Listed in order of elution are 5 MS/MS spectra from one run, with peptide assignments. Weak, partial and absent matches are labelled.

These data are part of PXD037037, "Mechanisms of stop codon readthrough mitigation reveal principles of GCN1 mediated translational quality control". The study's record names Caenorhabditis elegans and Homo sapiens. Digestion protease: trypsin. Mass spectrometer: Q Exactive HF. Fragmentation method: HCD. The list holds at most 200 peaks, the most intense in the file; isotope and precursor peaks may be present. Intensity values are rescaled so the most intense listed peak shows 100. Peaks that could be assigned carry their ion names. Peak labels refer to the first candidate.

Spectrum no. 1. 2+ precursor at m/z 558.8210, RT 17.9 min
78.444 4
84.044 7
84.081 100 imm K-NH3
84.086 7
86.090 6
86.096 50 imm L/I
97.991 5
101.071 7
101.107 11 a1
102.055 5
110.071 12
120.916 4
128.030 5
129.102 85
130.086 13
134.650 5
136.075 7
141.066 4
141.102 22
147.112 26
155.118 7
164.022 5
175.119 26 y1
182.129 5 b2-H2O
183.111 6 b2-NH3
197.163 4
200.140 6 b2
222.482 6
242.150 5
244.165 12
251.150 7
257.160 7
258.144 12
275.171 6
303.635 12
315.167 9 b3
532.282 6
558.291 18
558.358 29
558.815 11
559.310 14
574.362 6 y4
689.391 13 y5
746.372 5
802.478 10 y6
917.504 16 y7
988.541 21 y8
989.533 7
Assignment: KADIDLTK(cam)R
Reliability: 70%
Also possible: anything else (30%)

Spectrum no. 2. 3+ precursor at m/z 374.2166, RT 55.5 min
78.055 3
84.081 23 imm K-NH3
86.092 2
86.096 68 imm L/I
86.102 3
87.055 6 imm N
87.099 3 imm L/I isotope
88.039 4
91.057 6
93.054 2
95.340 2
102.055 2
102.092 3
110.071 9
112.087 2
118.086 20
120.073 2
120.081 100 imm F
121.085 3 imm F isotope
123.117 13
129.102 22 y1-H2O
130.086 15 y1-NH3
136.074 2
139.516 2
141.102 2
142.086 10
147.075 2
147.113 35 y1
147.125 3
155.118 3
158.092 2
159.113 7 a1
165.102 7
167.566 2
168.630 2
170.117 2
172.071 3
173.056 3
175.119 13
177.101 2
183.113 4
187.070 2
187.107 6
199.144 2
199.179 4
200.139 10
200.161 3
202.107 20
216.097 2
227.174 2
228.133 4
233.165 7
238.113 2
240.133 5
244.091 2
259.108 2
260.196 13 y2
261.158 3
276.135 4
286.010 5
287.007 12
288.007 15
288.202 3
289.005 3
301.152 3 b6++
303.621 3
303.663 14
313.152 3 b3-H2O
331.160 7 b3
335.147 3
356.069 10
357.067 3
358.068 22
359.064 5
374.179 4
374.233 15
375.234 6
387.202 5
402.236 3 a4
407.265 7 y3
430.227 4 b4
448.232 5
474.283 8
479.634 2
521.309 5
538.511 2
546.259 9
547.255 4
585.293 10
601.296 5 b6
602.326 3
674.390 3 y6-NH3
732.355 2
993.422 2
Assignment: K(cm)SGVGNIFIK
Reliability: 75%
Also possible: anything else (25%)

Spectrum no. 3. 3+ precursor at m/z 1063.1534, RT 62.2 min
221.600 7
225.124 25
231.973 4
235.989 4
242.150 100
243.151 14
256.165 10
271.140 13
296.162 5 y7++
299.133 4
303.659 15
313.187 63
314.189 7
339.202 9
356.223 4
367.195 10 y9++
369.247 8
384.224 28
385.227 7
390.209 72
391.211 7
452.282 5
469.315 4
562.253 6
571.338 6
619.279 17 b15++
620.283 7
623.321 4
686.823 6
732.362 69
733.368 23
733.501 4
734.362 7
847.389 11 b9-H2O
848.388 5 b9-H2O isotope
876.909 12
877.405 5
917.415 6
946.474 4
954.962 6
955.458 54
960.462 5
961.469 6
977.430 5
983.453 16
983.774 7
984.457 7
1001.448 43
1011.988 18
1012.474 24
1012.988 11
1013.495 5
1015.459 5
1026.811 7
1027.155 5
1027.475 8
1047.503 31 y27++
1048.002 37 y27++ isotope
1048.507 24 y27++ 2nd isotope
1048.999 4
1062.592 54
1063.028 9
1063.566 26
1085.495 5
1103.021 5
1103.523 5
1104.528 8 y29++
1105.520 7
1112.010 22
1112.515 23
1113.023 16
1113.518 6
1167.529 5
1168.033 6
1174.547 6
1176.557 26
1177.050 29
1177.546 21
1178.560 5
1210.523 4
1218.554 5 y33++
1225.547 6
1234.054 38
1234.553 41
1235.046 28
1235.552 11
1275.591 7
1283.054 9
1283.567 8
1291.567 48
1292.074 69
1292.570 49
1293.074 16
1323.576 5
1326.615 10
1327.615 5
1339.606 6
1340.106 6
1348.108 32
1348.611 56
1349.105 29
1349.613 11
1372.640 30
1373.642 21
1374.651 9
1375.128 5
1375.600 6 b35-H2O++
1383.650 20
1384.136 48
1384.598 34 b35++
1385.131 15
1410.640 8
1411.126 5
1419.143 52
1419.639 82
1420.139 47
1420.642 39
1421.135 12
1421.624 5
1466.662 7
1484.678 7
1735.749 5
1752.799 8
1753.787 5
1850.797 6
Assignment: MAPQ(deam)KHGGGGGGGSGPSAGSGGGGFGGSAAVAAATASGGK via the M+1 peak
Reliability: 50%
Also possible: MAPQKHGGGGGGGSGPSAGSGGGGFGGSAAVAAATASGGK via the M+2 peak (5%); anything else (45%)
Deamidation and a 13C precursor both add about 1 Da.

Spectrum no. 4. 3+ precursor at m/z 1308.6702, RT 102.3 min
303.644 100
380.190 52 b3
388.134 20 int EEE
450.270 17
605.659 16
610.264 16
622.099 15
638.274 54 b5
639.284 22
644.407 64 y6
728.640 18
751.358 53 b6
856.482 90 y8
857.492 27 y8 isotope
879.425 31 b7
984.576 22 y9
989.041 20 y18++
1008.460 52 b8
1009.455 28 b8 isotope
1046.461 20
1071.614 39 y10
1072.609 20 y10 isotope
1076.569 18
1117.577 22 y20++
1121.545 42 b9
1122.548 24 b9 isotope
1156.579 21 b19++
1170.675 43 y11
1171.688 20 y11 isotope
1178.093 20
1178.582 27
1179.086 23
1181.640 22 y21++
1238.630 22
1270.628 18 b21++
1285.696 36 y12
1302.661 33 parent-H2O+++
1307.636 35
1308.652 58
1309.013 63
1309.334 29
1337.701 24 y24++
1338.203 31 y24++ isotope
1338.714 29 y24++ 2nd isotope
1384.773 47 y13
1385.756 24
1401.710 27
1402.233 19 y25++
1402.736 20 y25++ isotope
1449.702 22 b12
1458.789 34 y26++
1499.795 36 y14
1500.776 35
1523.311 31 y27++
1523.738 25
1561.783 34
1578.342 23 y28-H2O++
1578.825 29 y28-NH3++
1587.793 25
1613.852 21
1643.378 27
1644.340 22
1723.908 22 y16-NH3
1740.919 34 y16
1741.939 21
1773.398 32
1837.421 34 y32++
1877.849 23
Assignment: LHEEEIQELQ(deam)AQIQEQHVQIDVDVSKPDLTAALR
Reliability: 40%
Also possible: LHEEEIQELQAQIQ(deam)EQHVQIDVDVSKPDLTAALR (25%); LHEEEIQELQAQIQEQ(deam)HVQIDVDVSKPDLTAALR (15%); LHEEEIQELQAQ(deam)IQEQHVQIDVDVSKPDLTAALR (10%)
The site of the modification is ambiguous.

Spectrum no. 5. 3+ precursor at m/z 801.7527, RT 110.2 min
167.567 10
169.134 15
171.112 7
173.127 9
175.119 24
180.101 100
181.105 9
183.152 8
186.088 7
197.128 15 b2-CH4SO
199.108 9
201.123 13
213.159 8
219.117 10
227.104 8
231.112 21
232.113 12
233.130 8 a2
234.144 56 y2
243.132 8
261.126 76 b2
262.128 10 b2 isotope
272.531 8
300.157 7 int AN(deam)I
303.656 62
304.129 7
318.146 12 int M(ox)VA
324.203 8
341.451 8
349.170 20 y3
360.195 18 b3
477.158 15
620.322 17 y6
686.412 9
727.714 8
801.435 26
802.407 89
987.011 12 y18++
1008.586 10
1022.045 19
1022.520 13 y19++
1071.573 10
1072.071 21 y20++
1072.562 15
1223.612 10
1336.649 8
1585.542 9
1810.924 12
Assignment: IM(ox)VAN(deam)IEEVLQRGEALSALDSK
Reliability: 60%
Also possible: IM(ox)VANIEEVLQ(deam)RGEALSALDSK (20%); anything else (20%)
The site of the modification is ambiguous.